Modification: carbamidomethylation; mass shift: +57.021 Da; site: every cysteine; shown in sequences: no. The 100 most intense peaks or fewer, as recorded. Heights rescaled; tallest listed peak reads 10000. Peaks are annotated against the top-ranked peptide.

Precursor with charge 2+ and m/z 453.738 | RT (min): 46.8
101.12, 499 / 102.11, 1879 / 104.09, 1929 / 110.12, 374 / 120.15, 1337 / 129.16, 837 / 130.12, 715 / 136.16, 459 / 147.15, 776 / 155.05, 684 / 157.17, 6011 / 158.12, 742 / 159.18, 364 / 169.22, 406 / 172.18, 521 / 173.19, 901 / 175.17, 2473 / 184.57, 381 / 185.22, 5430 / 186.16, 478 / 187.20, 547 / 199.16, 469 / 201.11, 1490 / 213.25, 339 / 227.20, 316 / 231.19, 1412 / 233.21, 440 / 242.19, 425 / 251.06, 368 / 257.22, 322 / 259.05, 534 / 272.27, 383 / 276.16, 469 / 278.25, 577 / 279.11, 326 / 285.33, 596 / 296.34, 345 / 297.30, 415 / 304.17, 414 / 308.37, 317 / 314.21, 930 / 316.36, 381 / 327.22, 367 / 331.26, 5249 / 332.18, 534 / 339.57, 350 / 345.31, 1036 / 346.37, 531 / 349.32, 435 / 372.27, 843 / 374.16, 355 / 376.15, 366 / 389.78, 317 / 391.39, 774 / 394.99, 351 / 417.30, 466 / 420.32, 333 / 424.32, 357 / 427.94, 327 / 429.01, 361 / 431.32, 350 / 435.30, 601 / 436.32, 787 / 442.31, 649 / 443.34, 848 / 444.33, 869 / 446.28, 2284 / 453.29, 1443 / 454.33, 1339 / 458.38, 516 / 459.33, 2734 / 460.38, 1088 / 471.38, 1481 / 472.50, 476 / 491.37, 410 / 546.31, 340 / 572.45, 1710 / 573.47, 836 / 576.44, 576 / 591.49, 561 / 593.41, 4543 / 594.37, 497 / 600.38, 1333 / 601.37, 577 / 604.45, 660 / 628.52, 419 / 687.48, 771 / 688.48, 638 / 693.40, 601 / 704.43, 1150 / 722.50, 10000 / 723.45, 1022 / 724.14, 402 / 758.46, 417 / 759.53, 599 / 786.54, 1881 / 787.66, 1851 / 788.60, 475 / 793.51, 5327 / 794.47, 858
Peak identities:
175.17: y1 +R
331.26: y3 +GV
446.28: y4 +D
593.41: y5 +F
722.50: y6 +E
793.51: y7 +A
185.22: b2 +LA
314.21: b3 +E
257.22: y2-NH3
296.34: b3-H2O
443.34: b4-H2O
157.17: a2
704.43: y6-H2O or a7
120.15: imm. F
594.37: y5 iso1
723.45: y6 iso1
794.47: y7 iso1
Top candidate: LAEFDGVR
Match confidence: high, 99%
PTMs: none
Formula: C40H63N11O13
Calculated mass: 905.4607 Da
Share of listed intensity explained: 46%
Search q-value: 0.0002
Taxon: Deinococcus radiodurans
Precursor neutral mass: 905.461 Da

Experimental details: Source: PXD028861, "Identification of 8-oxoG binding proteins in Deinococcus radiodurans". The biological source of the sample is Deinococcus radiodurans R1 = ATCC 13939 = DSM 20539. Sample conditions: strain: R1 (ATCC 13939); material: whole-cell lysate; genotype: wild type; treatment: 8-oxoG-modified RNA bait; medium: TGY; time: harvested at OD600 0.8; extract: RNA affinity pull-down eluate. Digestion of the proteins employed trypsin. The fragmentation method was HCD. Fragment tolerance: 0.5 m/z.